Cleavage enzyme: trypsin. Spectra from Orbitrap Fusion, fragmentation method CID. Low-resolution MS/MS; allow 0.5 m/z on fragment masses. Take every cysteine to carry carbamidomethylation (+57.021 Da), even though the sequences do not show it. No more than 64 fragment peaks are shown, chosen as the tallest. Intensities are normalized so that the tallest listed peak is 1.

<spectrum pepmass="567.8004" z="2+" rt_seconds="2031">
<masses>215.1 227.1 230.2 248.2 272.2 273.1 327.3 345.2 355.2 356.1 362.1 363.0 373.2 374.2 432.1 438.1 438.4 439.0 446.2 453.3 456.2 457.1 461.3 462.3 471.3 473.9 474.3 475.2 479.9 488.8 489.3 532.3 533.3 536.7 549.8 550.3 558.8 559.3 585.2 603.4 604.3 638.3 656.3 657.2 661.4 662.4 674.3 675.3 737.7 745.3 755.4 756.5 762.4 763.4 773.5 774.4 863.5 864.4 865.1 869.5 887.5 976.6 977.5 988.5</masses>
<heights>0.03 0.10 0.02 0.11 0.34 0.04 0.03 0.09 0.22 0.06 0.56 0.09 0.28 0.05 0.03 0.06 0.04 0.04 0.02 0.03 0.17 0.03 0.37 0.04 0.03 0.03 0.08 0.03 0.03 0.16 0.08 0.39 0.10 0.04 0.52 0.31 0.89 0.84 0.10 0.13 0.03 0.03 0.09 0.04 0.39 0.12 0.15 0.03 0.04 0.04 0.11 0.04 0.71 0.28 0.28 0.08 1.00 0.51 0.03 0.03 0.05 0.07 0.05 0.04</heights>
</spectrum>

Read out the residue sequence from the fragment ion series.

The precursor at m/z 567.8004, charge 2+, has a neutral mass of 1133.586 Da.

y ladder, read from the C-terminal end, beginning with water plus a proton (19.018):
y2 248.2: +229.2 = a gap consistent with D + N, or K/Q + T
y3 362.1: +113.9 = N
y4 461.3: +99.2 = V
y5 532.3: +71.0 = A
y6 661.4: +129.1 = E
y7 762.4: +101.0 = T
y8 863.5: +101.1 = T
y9 976.6: +113.1 = L/I
Intact peptide (MH+) less the final y ion: 158.0 = a gap consistent with A + S, or G + T

b series from the N-terminal end, starting value H+ (1.007):
b 272.2: +271.2 = a gap consistent with D + R
b 373.2: +101.0 = T
b 474.3: +101.1 = T
b 603.4: +129.1 = E
b 674.3: +70.9 = A
b 773.5: +99.2 = V
b 887.5: +114.0 = N
b 988.5: +101.0 = T
Step from the last b ion to MH+ less water: 128.1 = K/Q

Combined: [158.0 Da]LTTEAVNT(K/Q). These steps give only the mass of each gap. L is written for L/I.

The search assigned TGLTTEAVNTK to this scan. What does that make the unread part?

158.0 Da is TG, whose residues add up to 158.069.
Its calculated mass is 1133.593 Da, and the precursor gives 1133.586.

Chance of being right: 0.99
Fragment assignments: 230.2 = y2-H2O, 248.2 = y2, 272.2 = b3, 345.2 = a4 or y3-NH3, 355.2 = b4-H2O, 356.1 = b4-H2O+i, 362.1 = y3, 363.0 = y3+i, 373.2 = b4, 374.2 = b4+i, 456.2 = b5-H2O, 457.1 = b5-H2O+i, 461.3 = y4, 462.3 = y4+i, 474.3 = b5, 475.2 = b5+i, 488.8 = y9^2, 532.3 = y5, 533.3 = y5+i, 558.8 = precursor-H2O^2, 585.2 = b6-H2O, 603.4 = b6, 604.3 = b6+i, 656.3 = b7-H2O, 657.2 = b7-H2O+i, 661.4 = y6, 662.4 = y6+i, 674.3 = b7, 675.3 = b7+i, 755.4 = b8-H2O, 756.5 = b8-H2O+i, 762.4 = y7, 763.4 = y7+i, 773.5 = b8, 774.4 = b8+i, 863.5 = y8, 864.4 = y8+i, 869.5 = b9-H2O, 887.5 = b9, 976.6 = y9, 977.5 = y9+i, 988.5 = b10